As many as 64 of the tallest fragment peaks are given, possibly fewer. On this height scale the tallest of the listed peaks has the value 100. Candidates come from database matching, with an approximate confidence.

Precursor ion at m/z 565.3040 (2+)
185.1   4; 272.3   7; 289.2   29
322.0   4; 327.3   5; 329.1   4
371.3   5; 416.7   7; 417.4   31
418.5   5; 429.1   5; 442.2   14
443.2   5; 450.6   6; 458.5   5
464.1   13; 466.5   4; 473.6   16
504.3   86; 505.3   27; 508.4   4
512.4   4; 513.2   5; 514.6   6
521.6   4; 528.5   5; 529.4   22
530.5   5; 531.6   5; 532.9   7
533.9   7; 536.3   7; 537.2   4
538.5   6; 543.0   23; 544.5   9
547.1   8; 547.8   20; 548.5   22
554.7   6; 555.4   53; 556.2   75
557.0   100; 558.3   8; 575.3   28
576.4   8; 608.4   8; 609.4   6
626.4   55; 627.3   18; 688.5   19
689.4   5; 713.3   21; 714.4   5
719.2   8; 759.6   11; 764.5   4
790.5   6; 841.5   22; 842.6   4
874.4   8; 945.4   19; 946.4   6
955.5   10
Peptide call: AIADALASQNR (0.99)
Mods: none | Monoisotopic mass: 1128.5887 Da | Precursor error: +4.2 ppm | Explained intensity: 62% | Bond coverage: 9 of 10 | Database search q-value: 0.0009 | Organism: Serendipita vermifera | Neutral mass: 1128.593 Da | Order not shown by the fragments: A1-I2
Marked peaks: 504.3 y4 | 556.2 parent-18(2+) | 626.4 b7 | 555.4 b6 | 417.4 y3 | 289.2 y2 | 575.3 y5 | 505.3 y4 13C | 841.5 b9 | 713.3 b8 | 945.4 y9 | 688.5 y6 | 627.3 b7 13C | 473.6 y9(2+) | 442.2 b5 | 759.6 y7 | 955.5 b10 | 874.4 y8 | 608.4 b7-18 | 576.4 y5 13C | 272.3 y2-17 | 946.4 y9 13C | 714.4 b8 13C | 689.4 y6 13C | 443.2 b5 13C | 418.5 y3 13C | 371.3 b4 | 842.6 b9 13C | 185.1 b2

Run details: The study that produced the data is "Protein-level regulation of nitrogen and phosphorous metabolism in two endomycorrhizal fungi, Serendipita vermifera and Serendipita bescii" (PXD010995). The sample material stems from Serendipita vermifera MAFF 305830. The sample: method: 2D LC-MS/MS, LTQ Orbitrap. The peptides come from proteins digested with trypsin. The fragment scans are low resolution (about ±0.5 m/z).